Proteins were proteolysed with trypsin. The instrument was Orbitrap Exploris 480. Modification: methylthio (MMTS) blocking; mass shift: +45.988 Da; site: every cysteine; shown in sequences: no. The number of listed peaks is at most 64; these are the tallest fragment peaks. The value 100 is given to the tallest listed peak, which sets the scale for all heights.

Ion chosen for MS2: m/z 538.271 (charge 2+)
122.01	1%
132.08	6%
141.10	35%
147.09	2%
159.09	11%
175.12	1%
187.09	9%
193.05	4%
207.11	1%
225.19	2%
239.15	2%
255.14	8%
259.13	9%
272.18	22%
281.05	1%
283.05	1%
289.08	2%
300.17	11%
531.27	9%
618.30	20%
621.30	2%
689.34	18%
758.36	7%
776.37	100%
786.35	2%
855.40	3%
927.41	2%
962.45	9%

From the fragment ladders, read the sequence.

Precursor (2+) at m/z 538.271: neutral mass 1074.527 Da.

Take water plus a proton (19.018) as the start and read the y series from the C-terminus:
y1 175.12: +156.10 = R
y2 272.18: +97.06 = P
y ion 531.27: +259.09 = possibly M + Q
y ion 618.30: +87.03 = S
y ion 689.34: +71.04 = A
y ion 776.37: +87.03 = S
y ion 962.45: +186.08 = W
Whole peptide (MH+) minus the last y ion: 113.08 = L/I

Together the steps give LWSAS<259.09>PR, with each open stretch written as its mass. I and L are not distinguished.

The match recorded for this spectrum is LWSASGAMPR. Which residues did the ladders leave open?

- GAM: calculated 259.099, observed 259.09
Whole peptide: calculated 1074.528 Da, measured 1074.527.

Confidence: very high
Peaks accounted for: 159.09 (imm. W); 175.12 (y1+); 255.14 (y2-NH3+); 272.18 (y2+); 300.17 (b2+); 531.27 (y5+); 618.30 (y6+); 689.34 (y7+); 758.36 (y8-H2O+); 776.37 (y8+); 786.35 (b8-H2O+); 962.45 (y9+)